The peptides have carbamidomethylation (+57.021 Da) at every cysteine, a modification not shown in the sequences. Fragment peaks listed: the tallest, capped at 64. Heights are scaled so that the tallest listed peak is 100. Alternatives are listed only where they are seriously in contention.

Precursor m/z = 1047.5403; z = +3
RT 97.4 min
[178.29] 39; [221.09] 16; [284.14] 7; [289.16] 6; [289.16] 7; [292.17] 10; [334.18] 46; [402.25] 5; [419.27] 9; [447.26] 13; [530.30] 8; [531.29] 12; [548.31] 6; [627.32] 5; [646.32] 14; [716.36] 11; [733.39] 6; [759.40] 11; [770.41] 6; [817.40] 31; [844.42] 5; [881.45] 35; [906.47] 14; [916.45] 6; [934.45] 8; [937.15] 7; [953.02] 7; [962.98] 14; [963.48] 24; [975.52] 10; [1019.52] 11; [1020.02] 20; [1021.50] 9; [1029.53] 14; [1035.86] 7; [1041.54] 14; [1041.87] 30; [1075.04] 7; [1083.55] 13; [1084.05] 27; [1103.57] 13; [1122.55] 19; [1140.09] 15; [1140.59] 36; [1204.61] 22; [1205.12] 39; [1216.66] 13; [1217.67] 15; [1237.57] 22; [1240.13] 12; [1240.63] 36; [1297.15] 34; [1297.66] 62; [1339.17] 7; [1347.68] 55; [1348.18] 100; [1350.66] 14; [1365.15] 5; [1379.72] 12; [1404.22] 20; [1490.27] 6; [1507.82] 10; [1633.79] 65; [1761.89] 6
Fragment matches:
221.09 → b(2)
284.14 → int. PW
289.16 → y(3)
292.17 → int. YK
334.18 → b(3)
402.25 → y(4)
419.27 → a(4)
447.26 → b(4)
530.30 → b(5)-H2O
531.29 → y(5)
548.31 → b(5)
646.32 → y(6)
716.36 → b(7)-NH3
733.39 → b(7)
759.40 → y(7)
817.40 → y(14)++
844.42 → b(8)-H2O
881.45 → y(15)++
906.47 → y(8)
962.98 → y(16)++
963.48 → y(16)++ iso1
975.52 → b(9)
1019.52 → y(17)++
1020.02 → y(17)++ iso1
1021.50 → y(9)
1041.54 → precursor-H2O+++
1041.87 → precursor-NH3+++
1075.04 → y(18)-NH3++
1083.55 → y(18)++
1084.05 → y(18)++ iso1
1103.57 → b(10)
1122.55 → y(10)
1140.09 → y(19)++
1140.59 → y(19)++ iso1
1204.61 → y(20)++
1205.12 → y(20)++ iso1
1216.66 → b(11)
1217.67 → b(11) iso1
1237.57 → y(11)
1240.13 → y(21)++
1297.15 → y(22)++
1297.66 → y(22)++ iso1
1339.17 → y(23)-NH3++
1347.68 → y(23)++
1348.18 → y(23)++ iso1
1350.66 → y(12)
1379.72 → b(12)
1404.22 → y(24)++
1507.82 → b(13)
1633.79 → y(14)
1761.89 → y(15)
Possible sequences: {"YGLLTNAELQIYKPWLDTDFIDELGGR": "very high, 99%"}
Modified residues: none | Theoretical neutral mass: 3139.5866 Da | Cleavages seen: 22 of 26 | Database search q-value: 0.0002

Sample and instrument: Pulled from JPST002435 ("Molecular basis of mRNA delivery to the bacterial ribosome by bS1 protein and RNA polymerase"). In terms of species, the sample is from Escherichia coli. The sample: fraction: peptide SEC fraction 7. The digesting enzyme was trypsin. Mass spectrometer Orbitrap Fusion Lumos, fragmentation HCD.